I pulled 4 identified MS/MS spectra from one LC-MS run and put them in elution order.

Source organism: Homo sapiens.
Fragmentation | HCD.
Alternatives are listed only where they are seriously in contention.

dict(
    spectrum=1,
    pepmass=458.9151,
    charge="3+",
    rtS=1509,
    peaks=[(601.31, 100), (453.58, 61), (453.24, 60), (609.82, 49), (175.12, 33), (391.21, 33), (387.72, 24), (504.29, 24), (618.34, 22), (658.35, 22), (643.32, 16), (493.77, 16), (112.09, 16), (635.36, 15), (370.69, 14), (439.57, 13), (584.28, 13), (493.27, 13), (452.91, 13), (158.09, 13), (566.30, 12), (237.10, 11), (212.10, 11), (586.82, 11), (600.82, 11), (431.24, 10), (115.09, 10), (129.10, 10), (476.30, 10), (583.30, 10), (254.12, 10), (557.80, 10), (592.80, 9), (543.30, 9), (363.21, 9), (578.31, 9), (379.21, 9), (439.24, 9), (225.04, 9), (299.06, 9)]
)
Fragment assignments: 112.09 immonium R-NH3, 158.09 y_1-NH3, 175.12 y_1, 212.10 int(PN), 363.21 a_3, 370.69 y_6-NH3^2+, 379.21 y_6^2+, 387.72 b_6^2+, 391.21 b_3, 452.91 parent-H2O^3+, 453.24 parent-NH3^3+, 453.58 parent-NH3^3+ isotope, 476.30 a_4, 493.27 b_8^2+, 493.77 b_8^2+ isotope, 504.29 b_4, 566.30 y_9^2+, 583.30 y_5-H2O, 584.28 y_5-NH3, 600.82 b_10^2+, 601.31 y_5, 609.82 y_10^2+, 618.34 b_5
ID: RSFINRPNQSR (very strong, 99%)

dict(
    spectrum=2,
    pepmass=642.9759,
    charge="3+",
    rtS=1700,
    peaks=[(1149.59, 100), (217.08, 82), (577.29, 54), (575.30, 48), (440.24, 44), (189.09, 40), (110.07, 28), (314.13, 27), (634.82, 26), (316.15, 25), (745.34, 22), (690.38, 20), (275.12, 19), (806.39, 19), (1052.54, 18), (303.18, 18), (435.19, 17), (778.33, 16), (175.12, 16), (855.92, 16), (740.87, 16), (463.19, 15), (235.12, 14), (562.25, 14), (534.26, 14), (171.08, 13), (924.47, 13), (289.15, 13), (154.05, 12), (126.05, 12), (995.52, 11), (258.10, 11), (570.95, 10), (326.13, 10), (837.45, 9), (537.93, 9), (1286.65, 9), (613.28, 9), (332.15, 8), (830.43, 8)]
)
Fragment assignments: 110.07 immonium H, 175.12 y_1, 189.09 a_2, 217.08 b_2, 235.12 int(HP), 275.12 int(HH), 289.15 y_4^2+, 303.18 y_2, 316.15 b_3, 326.13 int(MGH), 332.15 int(GHH), 440.24 y_3, 463.19 int(MGHH), 537.93 y_14^3+, 570.95 y_15^3+, 575.30 y_10^2+, 577.29 y_4, 634.82 y_11-H2O^2+, 690.38 y_5, 740.87 y_13^2+, 778.33 b_7, 806.39 y_14^2+, 837.45 y_6, 855.92 y_15^2+, 924.47 y_7, 995.52 y_8, 1052.54 y_9, 1149.59 y_10, 1286.65 y_11
ID: SEVMGHHPGASFLHHQR (very strong, 99%)

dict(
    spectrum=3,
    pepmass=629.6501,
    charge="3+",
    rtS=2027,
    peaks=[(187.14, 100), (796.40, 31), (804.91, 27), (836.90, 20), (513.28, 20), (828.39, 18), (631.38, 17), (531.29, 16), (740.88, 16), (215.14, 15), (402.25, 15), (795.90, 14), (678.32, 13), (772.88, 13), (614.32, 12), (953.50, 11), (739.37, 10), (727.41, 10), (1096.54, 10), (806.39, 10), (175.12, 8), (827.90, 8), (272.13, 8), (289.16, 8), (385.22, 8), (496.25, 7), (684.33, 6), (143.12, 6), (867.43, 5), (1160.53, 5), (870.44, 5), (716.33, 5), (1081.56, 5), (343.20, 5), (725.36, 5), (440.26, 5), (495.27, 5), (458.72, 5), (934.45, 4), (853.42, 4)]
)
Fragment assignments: 175.12 y_1, 187.14 a_2, 215.14 b_2, 272.13 y_2-NH3, 289.16 y_2, 343.20 b_3, 385.22 y_3-NH3, 402.25 y_3, 458.72 y_7-H2O^2+, 513.28 y_4-H2O, 531.29 y_4, 614.32 y_5-CH4SO, 678.32 y_5, 684.33 y_11-CH4SO^2+, 716.33 y_11^2+, 727.41 b_6, 740.88 y_12-CH4SO^2+, 772.88 y_12^2+, 804.91 y_13-CH4SO^2+, 806.39 y_6, 827.90 y_13-H2O^2+, 828.39 y_13-NH3^2+, 836.90 y_13^2+, 870.44 y_7-CH4SO, 934.45 y_7, 953.50 b_8, 1081.56 b_9, 1096.54 y_9-CH4SO, 1160.53 y_9
ID: TLQLRDPEQQM(ox)ELNR (very strong, 99%)

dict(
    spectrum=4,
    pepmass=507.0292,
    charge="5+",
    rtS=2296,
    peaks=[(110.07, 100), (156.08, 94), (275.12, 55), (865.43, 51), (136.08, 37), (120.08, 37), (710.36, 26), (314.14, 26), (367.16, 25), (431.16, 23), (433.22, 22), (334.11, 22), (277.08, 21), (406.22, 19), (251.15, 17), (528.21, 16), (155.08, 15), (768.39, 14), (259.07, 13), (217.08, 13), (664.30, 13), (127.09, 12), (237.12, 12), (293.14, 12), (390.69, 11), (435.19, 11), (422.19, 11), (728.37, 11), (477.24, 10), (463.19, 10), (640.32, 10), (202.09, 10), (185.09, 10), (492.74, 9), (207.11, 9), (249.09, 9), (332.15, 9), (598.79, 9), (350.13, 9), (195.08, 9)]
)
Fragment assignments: 110.07 immonium H, 120.08 immonium F, 127.09 int(GP-CO), 136.08 y_3^3+, 155.08 int(GP), 156.08 y_1, 217.08 int(SE), 249.09 a_2, 251.15 int(LH), 259.07 b_2-H2O, 275.12 y_2-H2O, 277.08 b_2, 293.14 y_2, 332.15 int(GHH), 334.11 b_3, 367.16 b_4-CH4SO, 406.22 y_3, 431.16 b_4, 433.22 y_8^2+, 463.19 int(MGHH), 492.74 y_9-H2O^2+, 528.21 b_5, 598.79 y_11^2+, 640.32 y_5, 664.30 y_12^2+, 865.43 y_8
ID: M(ox)EGPPPTYSEVMGHHPGASFLHH (very strong, 99%)